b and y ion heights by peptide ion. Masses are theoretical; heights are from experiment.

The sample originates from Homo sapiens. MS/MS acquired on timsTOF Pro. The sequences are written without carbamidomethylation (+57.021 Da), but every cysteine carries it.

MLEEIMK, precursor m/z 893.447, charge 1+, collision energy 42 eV
[278.153, 616] y2
[374.174, 627] b3
[391.237, 1000] y3
[503.217, 746] b4
[520.280, 389] y4
[616.301, 395] b5
[649.323, 908] y5
[747.342, 406] b6

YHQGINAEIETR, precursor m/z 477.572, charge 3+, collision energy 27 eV
[276.167, 402] y2
[301.130, 710] b2
[405.209, 1000] y3
[416.712, 645] y7++
[429.188, 450] b3
[486.210, 349] b4
[518.293, 408] y4
[578.275, 367] b10++
[599.294, 651] b5
[647.336, 911] y5
[713.337, 438] b6
[718.373, 503] y6
[784.374, 787] b7
[832.416, 373] y7
[913.416, 497] b8

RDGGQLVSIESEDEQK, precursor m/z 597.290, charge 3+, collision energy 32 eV
[363.698, 1000] b7++
[368.161, 458] y6++
[407.214, 458] b8++
[432.683, 881] y7++
[514.237, 435] b5
[582.275, 631] y10++
[638.817, 964] y11++
[726.389, 685] b7
[813.421, 1000] b8
[817.381, 423] y15++
[864.358, 244] y7
[926.505, 536] b9
[977.442, 875] y8
[1064.474, 167] y9
[1276.627, 470] y11

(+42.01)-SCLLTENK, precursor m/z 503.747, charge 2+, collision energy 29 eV
[390.198, 497] y3
[403.165, 685] b3
[491.246, 380] y4
[604.330, 1000] y5
[717.414, 364] y6

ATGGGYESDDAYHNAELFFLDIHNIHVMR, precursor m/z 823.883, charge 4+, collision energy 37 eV
[287.135, 371] b4
[344.156, 895] b5
[405.228, 378] y3
[453.740, 692] y7++
[507.220, 993] b6
[510.282, 944] y8++
[542.287, 63] y4
[636.262, 182] b7
[655.371, 629] y5
[769.414, 1000] y6
[771.406, 364] y12++
[827.948, 671] y13++
[892.469, 846] y14++
[906.473, 476] y7
[985.009, 727] y16++
[1019.557, 790] y8
[1053.539, 510] y17++
[1134.584, 315] y9
[1137.485, 518] b21++
[1170.589, 665] y19++
[1247.668, 420] y10
[1285.616, 657] y21++

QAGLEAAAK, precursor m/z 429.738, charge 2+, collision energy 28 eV
[289.187, 1000] y3
[360.224, 571] y4
[489.267, 520] y5
[499.251, 372] b5
[602.351, 238] y6
[659.372, 225] y7
[712.362, 87] b8
[730.409, 273] y8

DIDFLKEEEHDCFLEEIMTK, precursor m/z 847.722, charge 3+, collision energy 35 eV
[344.145, 474] b3
[379.201, 595] y3
[491.214, 466] b4
[621.328, 776] y5
[686.307, 1000] b11++
[750.370, 724] y6
[863.454, 396] y7
[1099.511, 681] y17++
[1119.520, 431] b9